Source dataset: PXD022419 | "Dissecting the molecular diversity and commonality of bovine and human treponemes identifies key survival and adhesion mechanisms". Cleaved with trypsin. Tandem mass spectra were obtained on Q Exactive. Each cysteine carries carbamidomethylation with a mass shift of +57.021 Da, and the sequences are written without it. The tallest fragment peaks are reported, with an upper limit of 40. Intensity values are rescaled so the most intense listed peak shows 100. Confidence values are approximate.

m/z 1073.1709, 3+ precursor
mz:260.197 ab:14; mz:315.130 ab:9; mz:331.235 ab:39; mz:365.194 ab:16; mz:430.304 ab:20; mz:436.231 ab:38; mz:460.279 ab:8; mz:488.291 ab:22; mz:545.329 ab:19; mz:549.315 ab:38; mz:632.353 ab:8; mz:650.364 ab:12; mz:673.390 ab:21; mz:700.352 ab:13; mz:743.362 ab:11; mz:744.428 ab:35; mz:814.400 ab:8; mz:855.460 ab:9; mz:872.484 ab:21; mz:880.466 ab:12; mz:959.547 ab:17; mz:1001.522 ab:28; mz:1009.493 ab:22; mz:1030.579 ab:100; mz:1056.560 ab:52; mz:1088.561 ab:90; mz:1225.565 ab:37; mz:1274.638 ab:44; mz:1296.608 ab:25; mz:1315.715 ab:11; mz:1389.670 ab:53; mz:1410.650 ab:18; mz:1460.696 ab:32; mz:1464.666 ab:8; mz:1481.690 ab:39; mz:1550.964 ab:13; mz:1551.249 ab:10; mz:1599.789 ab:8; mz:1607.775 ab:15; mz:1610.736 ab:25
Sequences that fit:
  INHAITTEETDANAEFADWSEQAQDVALK	0.99
Modifications: none
Calculated mass: 3216.4847 Da
Measured neutral mass: 3216.491 Da
Fragment annotation:
260.197  y2
315.130  NAE internal
331.235  y3
365.194  b3
430.304  y4
436.231  b4
545.329  y5
549.315  b5
632.353  b6-H2O
650.364  b6
673.390  y6
744.428  y7
855.460  y8-NH3
872.484  y8
1001.522  y9
1009.493  b9
1088.561  y10
1225.565  b11
1274.638  y11
1296.608  b12
1389.670  y12
1410.650  b13
1460.696  y13
1464.666  b14-NH3
1481.690  b14
1607.775  y14
1610.736  b15